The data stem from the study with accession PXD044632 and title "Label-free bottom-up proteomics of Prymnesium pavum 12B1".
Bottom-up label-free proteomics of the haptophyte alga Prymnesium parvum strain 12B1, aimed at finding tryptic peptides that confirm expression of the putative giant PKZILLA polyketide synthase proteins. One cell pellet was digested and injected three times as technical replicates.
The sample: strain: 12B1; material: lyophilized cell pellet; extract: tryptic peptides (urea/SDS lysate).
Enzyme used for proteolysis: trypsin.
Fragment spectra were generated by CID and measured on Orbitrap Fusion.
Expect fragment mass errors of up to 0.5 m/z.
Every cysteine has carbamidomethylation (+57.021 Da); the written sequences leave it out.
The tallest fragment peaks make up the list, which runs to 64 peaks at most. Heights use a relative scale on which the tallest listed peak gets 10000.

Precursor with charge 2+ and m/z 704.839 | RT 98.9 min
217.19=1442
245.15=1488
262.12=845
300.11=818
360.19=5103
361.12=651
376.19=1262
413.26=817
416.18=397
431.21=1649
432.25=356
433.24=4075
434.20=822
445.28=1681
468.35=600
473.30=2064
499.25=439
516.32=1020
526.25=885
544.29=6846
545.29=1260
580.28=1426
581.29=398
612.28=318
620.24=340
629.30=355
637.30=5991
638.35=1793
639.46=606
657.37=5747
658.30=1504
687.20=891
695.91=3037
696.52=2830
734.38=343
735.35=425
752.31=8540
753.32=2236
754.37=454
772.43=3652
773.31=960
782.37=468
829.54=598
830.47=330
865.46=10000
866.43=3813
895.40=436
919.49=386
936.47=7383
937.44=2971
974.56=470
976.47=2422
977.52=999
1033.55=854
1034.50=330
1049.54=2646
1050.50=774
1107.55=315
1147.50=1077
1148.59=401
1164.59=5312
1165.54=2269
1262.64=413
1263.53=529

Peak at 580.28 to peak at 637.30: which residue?
Peak-to-peak difference 57.02; matches glycine (G), residue mass 57.02.

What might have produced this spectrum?
* MLDLALDGFGNDK (prob. 0.99)

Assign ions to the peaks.
217.19 = a2 | 245.15 = b2 | 262.12 = y2 | 360.19 = b3 | 361.12 = b3 isotope | 376.19 = y3 | 416.18 = y4-NH3 | 433.24 = y4 | 434.20 = y4 isotope | 445.28 = a4 | 473.30 = b4 | 516.32 = a5 | 526.25 = b5-H2O | 544.29 = b5 | 545.29 = b5 isotope | 580.28 = y5 | 581.29 = y5 isotope | 620.24 = y6-NH3 | 629.30 = a6 | 637.30 = y6 | 638.35 = y6 isotope | 657.37 = b6 | 658.30 = b6 isotope | 695.91 = precursor-H2O++ | 734.38 = y7-H2O | 735.35 = y7-NH3 | 752.31 = y7 | 753.32 = y7 isotope | 772.43 = b7 | 773.31 = b7 isotope | 829.54 = b8 | 830.47 = b8 isotope | 865.46 = y8 | 866.43 = y8 isotope | 919.49 = y9-NH3 | 936.47 = y9 | 937.44 = y9 isotope | 976.47 = b9 | 977.52 = b9 isotope | 1033.55 = b10 | 1034.50 = b10 isotope | 1049.54 = y10 | 1050.50 = y10 isotope | 1147.50 = b11 | 1148.59 = b11 isotope | 1164.59 = y11 | 1165.54 = y11 isotope | 1262.64 = b12

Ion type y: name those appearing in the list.
y2, y3, y4, y5, y6, y7, y8, y9, y10 and y11.

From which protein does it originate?
Annexin (AB1Y20_001796, A0AB34KEK0), residues 512 to 524.